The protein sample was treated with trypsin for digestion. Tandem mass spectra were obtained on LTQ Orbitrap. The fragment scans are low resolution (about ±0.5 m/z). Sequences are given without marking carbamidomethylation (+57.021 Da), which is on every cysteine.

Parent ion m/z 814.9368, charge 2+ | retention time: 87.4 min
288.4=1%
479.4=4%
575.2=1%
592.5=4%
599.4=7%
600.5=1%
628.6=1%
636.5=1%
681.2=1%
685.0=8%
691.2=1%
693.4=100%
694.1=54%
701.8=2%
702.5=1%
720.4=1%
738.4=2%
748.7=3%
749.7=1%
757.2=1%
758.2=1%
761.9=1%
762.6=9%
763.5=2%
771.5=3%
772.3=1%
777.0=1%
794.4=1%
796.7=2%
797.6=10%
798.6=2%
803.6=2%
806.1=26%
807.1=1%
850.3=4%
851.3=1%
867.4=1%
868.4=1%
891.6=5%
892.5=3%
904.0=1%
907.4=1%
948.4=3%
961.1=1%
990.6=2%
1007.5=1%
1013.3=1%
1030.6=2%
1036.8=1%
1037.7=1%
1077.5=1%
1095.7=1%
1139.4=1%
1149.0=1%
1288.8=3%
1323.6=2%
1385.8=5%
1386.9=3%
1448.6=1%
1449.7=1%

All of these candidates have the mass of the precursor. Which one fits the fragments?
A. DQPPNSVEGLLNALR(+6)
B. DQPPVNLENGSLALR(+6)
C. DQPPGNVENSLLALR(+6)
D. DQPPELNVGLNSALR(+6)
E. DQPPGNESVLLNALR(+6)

A
b and y ions with a match: 14 for A, 6 for B, 5 for C, 6 for D and 10 for E.

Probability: 99%
Ions assigned:
| m/z | ion |
|---|---|
| 693.4 | y13^2+ |
| 806.1 | precursor-H2O^2+ |
| 762.6 | y7 |
| 1385.8 | y13 |
| 891.6 | y8 |
| 479.4 | y4 |
| 592.5 | y5 |
| 1386.9 | y13 M+1 |
| 748.7 | y14-H2O^2+ |
| 892.5 | y8 M+1 |
| 1288.8 | y12 |
| 738.4 | b7 |
| 763.5 | y7 M+1 |